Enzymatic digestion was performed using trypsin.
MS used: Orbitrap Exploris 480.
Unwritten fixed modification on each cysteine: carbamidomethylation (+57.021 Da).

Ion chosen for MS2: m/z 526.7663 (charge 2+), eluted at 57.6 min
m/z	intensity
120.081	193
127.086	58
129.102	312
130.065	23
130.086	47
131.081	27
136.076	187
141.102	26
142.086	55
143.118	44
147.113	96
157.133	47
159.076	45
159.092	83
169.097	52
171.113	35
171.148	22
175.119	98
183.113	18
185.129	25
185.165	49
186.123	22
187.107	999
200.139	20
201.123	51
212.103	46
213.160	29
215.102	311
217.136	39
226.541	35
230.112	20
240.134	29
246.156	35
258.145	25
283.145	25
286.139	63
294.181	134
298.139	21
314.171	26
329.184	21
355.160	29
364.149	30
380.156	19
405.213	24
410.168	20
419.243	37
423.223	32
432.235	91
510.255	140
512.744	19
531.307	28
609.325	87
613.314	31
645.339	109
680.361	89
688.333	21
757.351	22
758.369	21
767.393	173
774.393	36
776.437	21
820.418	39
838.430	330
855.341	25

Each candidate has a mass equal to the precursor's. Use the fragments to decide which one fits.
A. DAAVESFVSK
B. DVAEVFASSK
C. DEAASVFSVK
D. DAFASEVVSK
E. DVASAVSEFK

E
Matched b and y ions stand at 1 for A, 5 for B, 1 for C, 1 for D and 10 for E.

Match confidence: very high
Peak labels: 187.107 -> a(2), 838.430 -> y(8), 129.102 -> y(1)-H2O, 215.102 -> b(2), 120.081 -> immonium F, 767.393 -> y(7), 510.255 -> y(4), 294.181 -> y(2), 147.113 -> y(1), 680.361 -> y(6), 609.325 -> y(5), 286.139 -> b(3), 130.086 -> y(1)-NH3, 212.103 -> int(ASA-H2O), 159.076 -> int(AS), 143.118 -> int(VA-CO), 820.418 -> y(8)-H2O, 171.113 -> int(VA), 423.223 -> y(3), 364.149 -> int(SEF), 355.160 -> b(4)-H2O, 131.081 -> int(AS-CO), 258.145 -> a(3), 405.213 -> y(3)-H2O, 329.184 -> int(VASA), 230.112 -> int(ASA)